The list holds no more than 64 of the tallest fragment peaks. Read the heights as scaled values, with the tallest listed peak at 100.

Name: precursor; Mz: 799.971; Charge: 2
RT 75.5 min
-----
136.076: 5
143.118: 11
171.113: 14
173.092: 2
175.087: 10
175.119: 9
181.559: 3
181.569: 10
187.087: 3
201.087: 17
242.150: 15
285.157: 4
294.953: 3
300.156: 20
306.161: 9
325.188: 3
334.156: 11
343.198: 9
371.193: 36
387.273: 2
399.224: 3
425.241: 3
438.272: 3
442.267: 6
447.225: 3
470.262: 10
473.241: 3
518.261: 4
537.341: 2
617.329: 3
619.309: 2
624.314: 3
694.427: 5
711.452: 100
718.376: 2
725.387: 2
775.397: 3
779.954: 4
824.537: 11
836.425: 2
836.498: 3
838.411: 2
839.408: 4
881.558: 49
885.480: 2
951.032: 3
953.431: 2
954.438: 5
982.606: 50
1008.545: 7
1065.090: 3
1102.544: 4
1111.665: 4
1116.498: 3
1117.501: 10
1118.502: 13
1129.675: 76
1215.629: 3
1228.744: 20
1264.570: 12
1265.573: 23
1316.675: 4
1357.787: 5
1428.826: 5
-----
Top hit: AVAEVFTGIPGK[Acetyl]LVR (confidence 0.99)
Modified residues: acetylation on K12 | Chemical formula: C74H123N19O20 | Bond coverage: 10 of 14 | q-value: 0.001 | Protein: ATP synthase subunit beta, mitochondrial (ATP2, P00830) | Species: Saccharomyces cerevisiae | Neutral mass: 1597.927 Da | Order not shown by the fragments: A1-V2, P10-K12, L13-V14
Fragment annotation:
- 711.452: y6
- 1129.675: y10
- 982.606: y9
- 881.558: y8
- 371.193: b4
- 1228.744: y11
- 300.156: VAE internal
- 201.087: AE internal
- 242.150: b3
- 171.113: b2
- 143.118: a2
- 824.537: y7
- 470.262: b5
- 343.198: a4
- 175.119: y1
- 442.267: a5
- 1357.787: y12
- 694.427: y6-NH3
- 1428.826: y13
- 1111.665: y10-H2O
- 775.397: b8
- 399.224: VAEV internal
- 617.329: b6
- 325.188: PGK[Acetyl] internal
- 447.225: AEVF internal
- 438.272: IPGK[Acetyl] internal
- 387.273: y3
- 173.092: AE-CO internal
- 718.376: b7
- 537.341: PGK[Acetyl]LV internal

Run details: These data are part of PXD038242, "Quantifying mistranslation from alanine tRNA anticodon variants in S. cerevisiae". In terms of species, the sample is from Saccharomyces cerevisiae. Conditions of this sample: material: cells; medium: medium lacking leucine and uracil. Proteins were cut into peptides with trypsin. Instrument: Orbitrap Eclipse, HCD.